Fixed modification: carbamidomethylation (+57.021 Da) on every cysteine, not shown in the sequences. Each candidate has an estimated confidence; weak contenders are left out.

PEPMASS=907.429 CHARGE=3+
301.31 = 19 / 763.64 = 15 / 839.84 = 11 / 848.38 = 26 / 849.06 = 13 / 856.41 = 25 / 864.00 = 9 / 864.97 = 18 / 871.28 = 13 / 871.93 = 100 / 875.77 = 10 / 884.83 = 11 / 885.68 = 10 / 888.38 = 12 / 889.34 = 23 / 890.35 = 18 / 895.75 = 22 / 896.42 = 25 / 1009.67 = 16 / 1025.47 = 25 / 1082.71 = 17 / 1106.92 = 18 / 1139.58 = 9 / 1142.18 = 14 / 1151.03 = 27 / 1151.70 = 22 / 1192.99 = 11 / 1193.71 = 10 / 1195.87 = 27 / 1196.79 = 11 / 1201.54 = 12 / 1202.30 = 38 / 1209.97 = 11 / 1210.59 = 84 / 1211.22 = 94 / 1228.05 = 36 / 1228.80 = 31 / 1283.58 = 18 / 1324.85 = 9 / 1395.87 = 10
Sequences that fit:
#1 HQNEGQSEDNK(+6)EEWGEFLHLPGK(+6) (85%)
Chemical formula: C105[13C]12H170N34O41
Monoisotopic mass: 2719.2665 Da
Cleavages seen: 6 of 22
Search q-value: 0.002
Organism: Saccharomyces cerevisiae
Neutral mass: 2719.265 Da
Peaks accounted for: y14(2+) 848.38, b9 1025.47, b18(2+) 1082.71, y19(2+) 1106.92, b10 1139.58, b19-H2O(2+) 1142.18, b19(2+) 1151.03, y21(2+) 1228.05

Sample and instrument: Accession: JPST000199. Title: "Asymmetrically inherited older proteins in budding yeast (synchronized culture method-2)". Species of origin: Saccharomyces cerevisiae. The sample: run type: fraction series; material: mother cells; time: one synchronized cell cycle from virgin G1 cells; fraction: 5. Protein digestion was performed with trypsin. Analysis was carried out on LTQ Orbitrap. The fragment scans are low resolution (about ±0.5 m/z).